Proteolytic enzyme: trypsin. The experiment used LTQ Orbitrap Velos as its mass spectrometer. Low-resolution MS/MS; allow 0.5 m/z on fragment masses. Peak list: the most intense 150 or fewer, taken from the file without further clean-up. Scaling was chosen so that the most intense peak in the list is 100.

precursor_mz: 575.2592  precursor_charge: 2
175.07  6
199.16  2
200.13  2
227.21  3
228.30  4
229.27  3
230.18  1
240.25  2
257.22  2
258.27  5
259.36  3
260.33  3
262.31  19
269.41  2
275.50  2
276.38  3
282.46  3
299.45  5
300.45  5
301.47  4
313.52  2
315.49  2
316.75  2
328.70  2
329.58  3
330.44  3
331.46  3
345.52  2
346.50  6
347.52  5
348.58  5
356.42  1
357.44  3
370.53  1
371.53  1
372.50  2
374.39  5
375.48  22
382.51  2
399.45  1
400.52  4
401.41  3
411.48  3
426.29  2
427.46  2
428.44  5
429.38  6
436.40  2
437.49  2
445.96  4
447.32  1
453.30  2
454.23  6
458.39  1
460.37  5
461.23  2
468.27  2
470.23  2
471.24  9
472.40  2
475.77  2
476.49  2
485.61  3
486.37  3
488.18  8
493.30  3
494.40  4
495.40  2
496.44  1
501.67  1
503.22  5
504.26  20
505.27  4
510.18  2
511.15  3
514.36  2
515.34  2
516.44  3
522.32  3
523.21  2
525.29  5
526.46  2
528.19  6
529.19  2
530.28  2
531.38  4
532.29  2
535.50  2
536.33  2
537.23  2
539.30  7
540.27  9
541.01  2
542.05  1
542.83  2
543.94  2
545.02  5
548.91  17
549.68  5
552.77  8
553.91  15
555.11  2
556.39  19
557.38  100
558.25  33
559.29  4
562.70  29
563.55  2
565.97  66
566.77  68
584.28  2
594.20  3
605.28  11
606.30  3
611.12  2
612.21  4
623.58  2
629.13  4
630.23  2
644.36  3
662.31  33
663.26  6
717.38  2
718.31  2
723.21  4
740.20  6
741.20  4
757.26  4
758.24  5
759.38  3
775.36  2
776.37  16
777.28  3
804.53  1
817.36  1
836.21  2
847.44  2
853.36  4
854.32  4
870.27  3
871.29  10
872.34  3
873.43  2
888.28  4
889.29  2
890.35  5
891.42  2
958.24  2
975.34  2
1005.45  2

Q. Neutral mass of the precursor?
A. Using (m/z − 1.00728) × 2, the mass is 1148.504 Da.

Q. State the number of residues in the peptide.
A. 11 residues long.

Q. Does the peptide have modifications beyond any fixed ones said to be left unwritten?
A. No, nothing to report.

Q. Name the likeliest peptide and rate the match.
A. SGDNNGTEISR
ID confidence: 0.99

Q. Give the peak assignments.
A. 175.07 = y1 | 262.31 = y2 | 471.24 = b5-NH3 | 472.40 = b5-NH3+i | 488.18 = b5 | 504.26 = y4 | 505.27 = y4+i | 528.19 = b6-NH3 | 529.19 = b6-NH3+i | 565.97 = prec-H2O(2+) | 605.28 = y5 | 606.30 = y5+i | 644.36 = y6-H2O | 662.31 = y6 | 663.26 = y6+i | 757.26 = b8-H2O | 776.37 = y7 | 777.28 = y7+i | 871.29 = b9-NH3 | 888.28 = b9 | 889.29 = b9+i | 890.35 = y8 | 891.42 = y8+i

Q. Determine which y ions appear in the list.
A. y1, y2, y4, y5, y6, y7 and y8.

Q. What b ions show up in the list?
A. b5 and b9.